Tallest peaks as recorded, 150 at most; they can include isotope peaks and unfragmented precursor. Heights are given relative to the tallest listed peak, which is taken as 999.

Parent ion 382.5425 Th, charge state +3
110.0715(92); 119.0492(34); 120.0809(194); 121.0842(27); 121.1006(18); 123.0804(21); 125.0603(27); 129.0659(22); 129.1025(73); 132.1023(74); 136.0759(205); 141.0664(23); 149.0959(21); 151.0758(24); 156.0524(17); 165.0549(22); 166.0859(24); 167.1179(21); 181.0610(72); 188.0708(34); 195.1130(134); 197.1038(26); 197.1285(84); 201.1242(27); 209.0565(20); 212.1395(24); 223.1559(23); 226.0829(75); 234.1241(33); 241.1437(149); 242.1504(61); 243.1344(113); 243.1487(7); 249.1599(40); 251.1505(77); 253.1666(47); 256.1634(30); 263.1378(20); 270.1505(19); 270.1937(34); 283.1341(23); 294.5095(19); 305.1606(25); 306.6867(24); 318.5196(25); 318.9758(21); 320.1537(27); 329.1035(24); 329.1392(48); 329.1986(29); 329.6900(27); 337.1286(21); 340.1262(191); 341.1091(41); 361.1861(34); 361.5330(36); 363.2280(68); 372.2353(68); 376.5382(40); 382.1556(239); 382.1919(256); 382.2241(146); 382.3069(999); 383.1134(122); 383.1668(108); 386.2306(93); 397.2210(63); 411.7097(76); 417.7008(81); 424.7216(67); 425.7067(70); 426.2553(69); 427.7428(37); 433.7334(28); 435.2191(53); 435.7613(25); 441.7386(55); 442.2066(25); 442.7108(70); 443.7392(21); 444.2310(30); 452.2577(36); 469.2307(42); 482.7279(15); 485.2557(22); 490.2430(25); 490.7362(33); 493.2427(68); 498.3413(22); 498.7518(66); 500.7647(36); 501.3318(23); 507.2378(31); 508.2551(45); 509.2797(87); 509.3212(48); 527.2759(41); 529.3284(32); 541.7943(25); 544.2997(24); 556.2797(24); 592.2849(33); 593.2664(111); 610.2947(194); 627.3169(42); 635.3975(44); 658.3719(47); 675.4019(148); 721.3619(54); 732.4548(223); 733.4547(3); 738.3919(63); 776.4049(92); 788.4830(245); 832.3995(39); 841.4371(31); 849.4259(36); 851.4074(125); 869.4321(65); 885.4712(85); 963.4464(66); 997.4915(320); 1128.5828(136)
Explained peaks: 132.1023 y(1), 675.4019 y(5), 788.4830 y(6), 452.2577 y(7)++, 509.2797 y(8)++, 627.3169 b(5), 242.1504 y(2)-H2O, 243.1344 y(2)-NH3, 658.3719 y(5)-NH3, 329.6900 y(5)-NH3++, 386.2306 y(6)-NH3++, 500.7647 y(8)-NH3++, 226.0829 b(2)-NH3, 340.1262 b(3)-H2O, 341.1091 b(3)-NH3, 610.2947 b(5)-NH3, 305.1606 b(5)-H2O++, 738.3919 b(6)-NH3, 869.4321 b(7)-NH3, 435.2191 b(7)-NH3++, 997.4915 b(8)-NH3, 498.7518 b(8)-H2O++, 376.5382 precursor-H2O+++, 529.3284 internal-LRKM, 544.2997 internal-RKMQ
Top candidate: QNDLRKMQL
Reliability: 0.99
Alternative assignments: n/a
Matched intensity: 26%
Bond coverage: 6 of 8
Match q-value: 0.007
Protein: Splicing factor 1 (SF1, Q15637)
Protein's organism: Homo sapiens
Measured neutral mass: 1144.606 Da
Order taken from the database: K6-Q8

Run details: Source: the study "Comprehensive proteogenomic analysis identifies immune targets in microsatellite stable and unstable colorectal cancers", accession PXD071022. Sample: Homo sapiens. Recorded for this sample: material: primary tumor tissue (colon); clinical group: colorectal signet ring cell carcinoma; extract: HLA class I peptides (W6/32 immunoprecipitation). Measurement was carried out with no protease digestion. The data come from Orbitrap Ascend.